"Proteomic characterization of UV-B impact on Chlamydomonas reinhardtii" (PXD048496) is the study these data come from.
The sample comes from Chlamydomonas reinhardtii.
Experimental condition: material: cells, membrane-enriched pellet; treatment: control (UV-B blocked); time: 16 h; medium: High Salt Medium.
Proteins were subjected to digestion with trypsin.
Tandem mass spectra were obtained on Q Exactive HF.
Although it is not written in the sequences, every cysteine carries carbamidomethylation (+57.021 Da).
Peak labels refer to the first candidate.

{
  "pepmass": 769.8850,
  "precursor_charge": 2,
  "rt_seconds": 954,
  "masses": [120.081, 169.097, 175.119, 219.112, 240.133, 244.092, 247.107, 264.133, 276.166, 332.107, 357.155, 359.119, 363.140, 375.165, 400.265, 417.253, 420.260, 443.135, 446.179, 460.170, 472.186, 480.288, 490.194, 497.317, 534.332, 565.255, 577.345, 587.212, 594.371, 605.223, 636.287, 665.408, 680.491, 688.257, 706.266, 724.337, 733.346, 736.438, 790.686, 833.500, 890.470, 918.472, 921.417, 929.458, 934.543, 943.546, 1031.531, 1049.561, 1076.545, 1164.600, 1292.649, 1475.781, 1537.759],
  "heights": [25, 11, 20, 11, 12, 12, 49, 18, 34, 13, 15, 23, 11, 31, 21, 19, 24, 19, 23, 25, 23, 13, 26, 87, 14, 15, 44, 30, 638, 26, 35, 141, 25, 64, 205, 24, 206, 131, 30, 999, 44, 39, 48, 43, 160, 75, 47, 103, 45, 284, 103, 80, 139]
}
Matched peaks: y1 +R at 175.12; y3 +PK at 400.27; y4 +P at 497.32; y5 +P at 594.37; y6 +A at 665.41; y7 +A at 736.44; y8 +P at 833.50; y8++ at 417.25; y9 +T at 934.54; y10 +D at 1049.56; y11 +D at 1164.60; y12 +Q at 1292.65; b2 +[Formyl]-AF at 247.11; b3 +Q at 375.17; b4 +D at 490.19; b5 +D at 605.22; b6 +T at 706.27; y4-NH3 at 480.29; y5-NH3 at 577.35; b3-H2O at 357.16; b4-H2O at 472.19; b5-H2O at 587.21; b6-H2O at 688.26; a2 at 219.11; int(PA) at 169.10; int(PAA) at 240.13; int(QD) at 244.09; int(DDT) at 332.11; int(QDD) at 359.12; int(PPPK) at 420.26; int(QDDT) at 460.17; immonium F at 120.08
Peptide: [Formyl]-AFQDDTPAAPPPKR
Conf.: 85%
Alternative assignments: anything else, 15%
Modifications: formylation on the N-terminus
Formula: C68H103N19O22
Calculated mass: 1537.7525 Da
Mass error: +1.9 ppm
Bond coverage: 11 of 13
Species: Chlamydomonas reinhardtii
Measured neutral mass: 1537.755 Da
Residues whose order the peaks leave open: A1-F2, P12-K13